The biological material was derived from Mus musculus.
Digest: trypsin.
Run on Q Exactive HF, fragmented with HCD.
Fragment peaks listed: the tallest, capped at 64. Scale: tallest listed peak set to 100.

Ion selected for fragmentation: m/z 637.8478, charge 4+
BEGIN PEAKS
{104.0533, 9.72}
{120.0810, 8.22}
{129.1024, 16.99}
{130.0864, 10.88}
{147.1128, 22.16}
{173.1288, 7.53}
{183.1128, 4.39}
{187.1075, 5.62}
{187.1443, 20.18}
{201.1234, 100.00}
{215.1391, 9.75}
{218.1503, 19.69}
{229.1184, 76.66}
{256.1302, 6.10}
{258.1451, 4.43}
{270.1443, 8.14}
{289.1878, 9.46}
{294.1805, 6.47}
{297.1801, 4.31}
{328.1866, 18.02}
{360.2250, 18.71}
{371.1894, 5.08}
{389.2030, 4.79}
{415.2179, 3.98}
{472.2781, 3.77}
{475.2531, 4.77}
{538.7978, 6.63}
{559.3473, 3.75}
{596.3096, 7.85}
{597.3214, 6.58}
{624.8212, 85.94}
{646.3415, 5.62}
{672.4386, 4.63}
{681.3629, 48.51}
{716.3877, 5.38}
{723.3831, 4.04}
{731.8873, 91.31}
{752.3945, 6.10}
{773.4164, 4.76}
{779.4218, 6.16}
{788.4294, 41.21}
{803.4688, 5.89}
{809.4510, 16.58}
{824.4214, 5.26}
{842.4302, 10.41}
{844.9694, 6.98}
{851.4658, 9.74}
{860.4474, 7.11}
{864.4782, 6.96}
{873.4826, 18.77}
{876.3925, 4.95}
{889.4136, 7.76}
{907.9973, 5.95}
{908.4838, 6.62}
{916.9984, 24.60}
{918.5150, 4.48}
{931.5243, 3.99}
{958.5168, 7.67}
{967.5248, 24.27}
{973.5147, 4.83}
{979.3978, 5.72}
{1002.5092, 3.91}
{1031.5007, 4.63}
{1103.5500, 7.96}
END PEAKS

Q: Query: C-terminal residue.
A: K (lysine).

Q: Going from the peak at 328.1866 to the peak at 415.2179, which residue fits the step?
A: Spacing 87.0313 -> serine (S), residue mass 87.0320.

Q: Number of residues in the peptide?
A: Its length is 26 residues.

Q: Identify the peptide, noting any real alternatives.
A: DLVSSLTSGLLTIGDRFGGALDAAAK, probability 0.99

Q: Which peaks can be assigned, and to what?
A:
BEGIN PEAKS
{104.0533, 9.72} ?
{120.0810, 8.22} imm F
{129.1024, 16.99} y1-H2O
{130.0864, 10.88} y1-NH3
{147.1128, 22.16} y1
{173.1288, 7.53} ?
{183.1128, 4.39} ?
{187.1075, 5.62} int VS
{187.1443, 20.18} int LT-CO
{201.1234, 100.00} a2
{215.1391, 9.75} int LT
{218.1503, 19.69} y2
{229.1184, 76.66} b2
{256.1302, 6.10} ?
{258.1451, 4.43} int SGL
{270.1443, 8.14} ?
{289.1878, 9.46} y3
{294.1805, 6.47} ?
{297.1801, 4.31} ?
{328.1866, 18.02} b3
{360.2250, 18.71} y4
{371.1894, 5.08} ?
{389.2030, 4.79} int SSLT
{415.2179, 3.98} b4
{472.2781, 3.77} ?
{475.2531, 4.77} y5
{538.7978, 6.63} y11^2
{559.3473, 3.75} ?
{596.3096, 7.85} y12^2
{597.3214, 6.58} b6-H2O
{624.8212, 85.94} y13^2
{646.3415, 5.62} ?
{672.4386, 4.63} ?
{681.3629, 48.51} y14^2
{716.3877, 5.38} b7
{723.3831, 4.04} ?
{731.8873, 91.31} y15^2
{752.3945, 6.10} ?
{773.4164, 4.76} y9
{779.4218, 6.16} y16-H2O^2
{788.4294, 41.21} y16^2
{803.4688, 5.89} ?
{809.4510, 16.58} ?
{824.4214, 5.26} ?
{842.4302, 10.41} b9-H2O
{844.9694, 6.98} y17^2
{851.4658, 9.74} ?
{860.4474, 7.11} ?
{864.4782, 6.96} y18-H2O^2
{873.4826, 18.77} y18^2
{876.3925, 4.95} ?
{889.4136, 7.76} ?
{907.9973, 5.95} b18-H2O^2
{908.4838, 6.62} b18-NH3^2
{916.9984, 24.60} b18^2
{918.5150, 4.48} ?
{931.5243, 3.99} ?
{958.5168, 7.67} y20-H2O^2
{967.5248, 24.27} y20^2
{973.5147, 4.83} b10
{979.3978, 5.72} ?
{1002.5092, 3.91} ?
{1031.5007, 4.63} ?
{1103.5500, 7.96} ?
END PEAKS

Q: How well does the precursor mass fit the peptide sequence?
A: The theoretical m/z is 637.8459, which gives an error of +3.0 ppm.